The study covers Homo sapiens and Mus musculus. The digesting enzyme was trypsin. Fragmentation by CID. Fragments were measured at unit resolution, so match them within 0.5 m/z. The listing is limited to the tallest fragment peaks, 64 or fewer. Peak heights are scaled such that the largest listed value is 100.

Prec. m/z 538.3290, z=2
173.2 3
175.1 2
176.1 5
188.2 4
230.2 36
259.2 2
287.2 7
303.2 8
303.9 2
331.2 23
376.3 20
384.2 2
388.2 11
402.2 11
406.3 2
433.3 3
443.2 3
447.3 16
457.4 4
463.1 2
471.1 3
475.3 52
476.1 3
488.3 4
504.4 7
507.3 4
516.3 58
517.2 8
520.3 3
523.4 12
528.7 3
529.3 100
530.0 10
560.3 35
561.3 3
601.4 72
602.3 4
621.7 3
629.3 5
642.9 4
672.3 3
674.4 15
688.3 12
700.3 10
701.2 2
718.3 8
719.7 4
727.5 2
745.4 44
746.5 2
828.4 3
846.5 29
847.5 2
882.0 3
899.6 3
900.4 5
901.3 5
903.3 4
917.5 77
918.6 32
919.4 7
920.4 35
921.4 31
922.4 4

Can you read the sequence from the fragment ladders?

The precursor ion (m/z 538.3290, charge 2+) has a neutral mass of 1074.643 Da.

y ladder from the C-terminus, baseline water + proton = 19.018:
y1 376.3: +357.3 = K(+229.16)
y ion 504.4: +128.1 = tentatively Q, or A + G, order unknown
y ion 601.4: +97.0 = P
y ion 688.3: +86.9 = S
y ion 745.4: +57.1 = G
Delta (MH+ - last y): 330.3 = T with the terminal +229.16

We read the b series from the N-terminus, starting from a proton (1.007):
b1 331.2: +330.2 = T with the terminal +229.16
b2 388.2: +57.0 = G
b3 475.3: +87.1 = S
b5 629.3: +154.0 = tentatively G + P, order unknown
b6 700.3: +71.0 = A
From the last b ion to the whole peptide (MH+ - H2O): 357.3 = K(+229.16)

From b 629.3, y 504.4 and the neutral mass: 57.0 = G

Matched to (+229.16)-TGSPGAK(+229.16), 1074.644 Da calc.

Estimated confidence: 0.99
Peak identities: 303.2 is a1 | 331.2 is b1 | 376.3 is y1 | 388.2 is b2 | 447.3 is y2 or a3 | 475.3 is b3 | 476.1 is b3+i | 504.4 is y3 | 529.3 is precursor-18^2 | 601.4 is y4 | 602.3 is y4+i | 629.3 is b5 | 688.3 is y5 | 700.3 is b6 | 701.2 is b6+i | 727.5 is y6-18 | 745.4 is y6 | 746.5 is y6+i